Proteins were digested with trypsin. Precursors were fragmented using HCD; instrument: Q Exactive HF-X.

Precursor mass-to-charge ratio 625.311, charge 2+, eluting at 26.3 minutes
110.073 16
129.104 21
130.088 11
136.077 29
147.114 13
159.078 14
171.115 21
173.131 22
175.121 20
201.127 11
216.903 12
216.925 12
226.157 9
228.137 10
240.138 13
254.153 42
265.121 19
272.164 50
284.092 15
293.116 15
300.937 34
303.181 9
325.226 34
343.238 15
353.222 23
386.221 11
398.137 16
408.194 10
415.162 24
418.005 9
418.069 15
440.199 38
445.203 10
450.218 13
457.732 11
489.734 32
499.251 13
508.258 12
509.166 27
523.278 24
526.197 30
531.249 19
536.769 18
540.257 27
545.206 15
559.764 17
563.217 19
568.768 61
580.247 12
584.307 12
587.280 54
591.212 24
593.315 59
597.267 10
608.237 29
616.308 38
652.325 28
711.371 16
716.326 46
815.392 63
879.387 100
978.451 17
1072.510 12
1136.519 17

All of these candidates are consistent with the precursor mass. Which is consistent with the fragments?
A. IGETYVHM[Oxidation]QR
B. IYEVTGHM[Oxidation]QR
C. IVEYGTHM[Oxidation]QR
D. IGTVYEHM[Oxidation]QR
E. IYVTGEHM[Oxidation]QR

D fits best. Tally of matched b and y ions: 8 for A, 6 for B, 6 for C, 14 for D and 7 for E.

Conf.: 0.99
Peak annotations: 110.073 Imm-H, 136.077 Imm-Y, 159.078 int(GT), 171.115 b2, 173.131 int(TV-CO), 175.121 y1, 201.127 int(TV), 254.153 b3-H2O, 265.121 int(YE-CO), 272.164 b3, 293.116 int(YE), 303.181 y2, 353.222 b4-H2O, 386.221 y3-CH4SO, 440.199 y6^2+, 450.218 y3, 457.732 y7-CH4SO^2+, 489.734 y7^2+, 508.258 y8-CH4SO^2+, 523.278 y4-CH4SO, 531.249 y8-H2O^2+, 536.769 y9-CH4SO^2+, 540.257 y8^2+, 559.764 y9-H2O^2+, 568.768 y9^2+, 587.280 y4, 593.315 precursor-CH4SO^2+, 616.308 precursor-H2O^2+, 652.325 y5-CH4SO, 716.326 y5, 815.392 y6-CH4SO, 879.387 y6, 978.451 y7, 1136.519 y9